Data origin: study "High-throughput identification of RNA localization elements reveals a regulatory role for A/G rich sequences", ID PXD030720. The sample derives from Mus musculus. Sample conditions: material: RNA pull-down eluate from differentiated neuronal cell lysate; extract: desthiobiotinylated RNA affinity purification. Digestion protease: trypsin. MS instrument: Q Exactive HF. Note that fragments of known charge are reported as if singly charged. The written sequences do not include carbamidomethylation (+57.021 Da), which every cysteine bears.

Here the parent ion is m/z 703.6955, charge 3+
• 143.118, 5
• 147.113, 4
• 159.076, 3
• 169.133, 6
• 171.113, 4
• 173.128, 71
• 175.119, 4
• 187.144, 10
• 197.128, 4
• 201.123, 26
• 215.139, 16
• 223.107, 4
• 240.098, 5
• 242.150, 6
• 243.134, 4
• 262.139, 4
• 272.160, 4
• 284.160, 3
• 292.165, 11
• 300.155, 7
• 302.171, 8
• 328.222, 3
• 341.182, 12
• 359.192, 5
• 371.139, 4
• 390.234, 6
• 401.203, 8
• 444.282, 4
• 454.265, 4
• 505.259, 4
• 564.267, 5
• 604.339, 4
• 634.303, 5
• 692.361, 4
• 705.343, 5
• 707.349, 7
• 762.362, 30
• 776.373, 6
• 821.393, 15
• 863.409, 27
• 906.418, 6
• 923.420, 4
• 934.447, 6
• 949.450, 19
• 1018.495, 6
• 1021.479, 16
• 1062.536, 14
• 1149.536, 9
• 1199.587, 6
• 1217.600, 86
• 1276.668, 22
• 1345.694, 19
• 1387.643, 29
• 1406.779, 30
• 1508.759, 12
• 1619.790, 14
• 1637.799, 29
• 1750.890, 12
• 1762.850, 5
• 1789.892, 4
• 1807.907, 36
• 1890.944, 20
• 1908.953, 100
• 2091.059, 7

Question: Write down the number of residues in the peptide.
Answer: Peptide length = 20 residues.

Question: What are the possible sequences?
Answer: SLTGIEYKPVSATGAEDKDK
Reliability: 99%

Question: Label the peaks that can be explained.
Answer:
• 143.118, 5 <int. GI-CO>
• 147.113, 4 <y1>
• 159.076, 3 <int. TG>
• 169.133, 6 <int. PV-CO>
• 171.113, 4 <int. GI>
• 173.128, 71 <a2>
• 175.119, 4 <unassigned>
• 187.144, 10 <int. LT-CO>
• 197.128, 4 <int. PV>
• 201.123, 26 <b2>
• 215.139, 16 <int. LT>
• 223.107, 4 <unassigned>
• 240.098, 5 <unassigned>
• 242.150, 6 <unassigned>
• 243.134, 4 <int. IE>
• 262.139, 4 <y2>
• 272.160, 4 <int. LTG>
• 284.160, 3 <b3-H2O>
• 292.165, 11 <int. YK>
• 300.155, 7 <int. GIE>
• 302.171, 8 <b3>
• 328.222, 3 <unassigned>
• 341.182, 12 <b4-H2O>
• 359.192, 5 <b4>
• 371.139, 4 <unassigned>
• 390.234, 6 <y3>
• 401.203, 8 <int. TGIE>
• 444.282, 4 <unassigned>
• 454.265, 4 <b5-H2O>
• 505.259, 4 <y4>
• 564.267, 5 <unassigned>
• 604.339, 4 <unassigned>
• 634.303, 5 <y5>
• 692.361, 4 <unassigned>
• 705.343, 5 <y6>
• 707.349, 7 <unassigned>
• 762.362, 30 <y7>
• 776.373, 6 <unassigned>
• 821.393, 15 <unassigned>
• 863.409, 27 <y8>
• 906.418, 6 <unassigned>
• 923.420, 4 <unassigned>
• 934.447, 6 <y9>
• 949.450, 19 <unassigned>
• 1018.495, 6 <unassigned>
• 1021.479, 16 <y10>
• 1062.536, 14 <unassigned>
• 1149.536, 9 <unassigned>
• 1199.587, 6 <y12-H2O>
• 1217.600, 86 <y12>
• 1276.668, 22 <unassigned>
• 1345.694, 19 <y13>
• 1387.643, 29 <unassigned>
• 1406.779, 30 <unassigned>
• 1508.759, 12 <y14>
• 1619.790, 14 <y15-H2O>
• 1637.799, 29 <y15>
• 1750.890, 12 <y16>
• 1762.850, 5 <unassigned>
• 1789.892, 4 <y17-H2O>
• 1807.907, 36 <y17>
• 1890.944, 20 <y18-H2O>
• 1908.953, 100 <y18>
• 2091.059, 7 <unassigned>

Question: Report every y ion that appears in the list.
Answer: y1, y2, y3, y4, y5, y6, y7, y8, y9, y10, y12, y13, y14, y15, y16, y17 and y18.

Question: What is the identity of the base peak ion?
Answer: m/z 1908.953 corresponds to y18, i.e. the last 18 residues (TGIEYKPVSATGAEDKDK), charge 1+.

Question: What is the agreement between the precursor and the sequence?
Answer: By calculation the m/z is 703.6952, which means an error of +0.4 ppm.

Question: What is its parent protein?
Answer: Bifunctional glutamate/proline--tRNA ligase (Eprs1, Q8CGC7), residues 944 to 963.